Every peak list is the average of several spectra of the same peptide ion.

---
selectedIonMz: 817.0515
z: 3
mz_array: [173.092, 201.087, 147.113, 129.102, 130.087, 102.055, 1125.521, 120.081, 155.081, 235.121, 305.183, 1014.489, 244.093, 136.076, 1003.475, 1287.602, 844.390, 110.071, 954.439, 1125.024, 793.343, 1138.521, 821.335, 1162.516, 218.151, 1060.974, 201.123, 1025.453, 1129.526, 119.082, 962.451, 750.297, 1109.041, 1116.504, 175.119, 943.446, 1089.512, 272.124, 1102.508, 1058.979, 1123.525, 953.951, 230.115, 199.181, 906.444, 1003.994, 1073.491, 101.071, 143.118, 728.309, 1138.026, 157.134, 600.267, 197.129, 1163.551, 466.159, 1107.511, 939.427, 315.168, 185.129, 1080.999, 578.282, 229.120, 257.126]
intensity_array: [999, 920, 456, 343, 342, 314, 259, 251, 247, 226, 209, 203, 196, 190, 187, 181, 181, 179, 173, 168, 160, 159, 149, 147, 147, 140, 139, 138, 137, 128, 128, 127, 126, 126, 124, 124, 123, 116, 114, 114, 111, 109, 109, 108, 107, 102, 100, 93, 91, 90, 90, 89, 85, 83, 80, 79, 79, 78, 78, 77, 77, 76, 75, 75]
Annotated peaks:
m/z 147.113: y1+
m/z 218.151: y2+
m/z 305.183: y3+
m/z 578.282: y6+
m/z 1123.525: y11+
m/z 953.951: y19++
m/z 1003.475: y20++
m/z 1060.974: y21++
m/z 1089.512: y22++
m/z 1125.024: y23++
m/z 201.087: b2+
m/z 272.124: b3+
m/z 728.309: b8+
m/z 129.102: y1-H2O+
m/z 130.087: y1-NH3+
m/z 201.123: y2-NH3+
m/z 1080.999: y22-NH3++
m/z 1116.504: y23-NH3++
m/z 173.092: a2+
m/z 157.134: int(AI-CO)
m/z 185.129: int(AI)
m/z 229.120: int(LD)
m/z 244.093: int(AGD)
m/z 257.126: int(ANA)
m/z 102.055: immonium E
m/z 954.439: y19++ M+1
m/z 1125.521: y23++ M+1
Top candidate: AEAGDVANAILDGT[+27.9949]DAVM[+15.9949]LSGESAK
Certainty: strong, 90%
Modifications: formylation on T14 and oxidation on M18
Elemental formula: C100H165N27O42S
Calculated monoisotopic mass: 2448.1326 Da
Bond coverage: 11 of 24
Source protein: Pyruvate kinase I (pykF, P0AD61)
Protein positions: 293-317
Residues whose order the peaks leave open: A1-E2, A7-N8, A9-T14, D15-L19, S20-E22

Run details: This one is from Escherichia coli. Fragmentation used: HCD.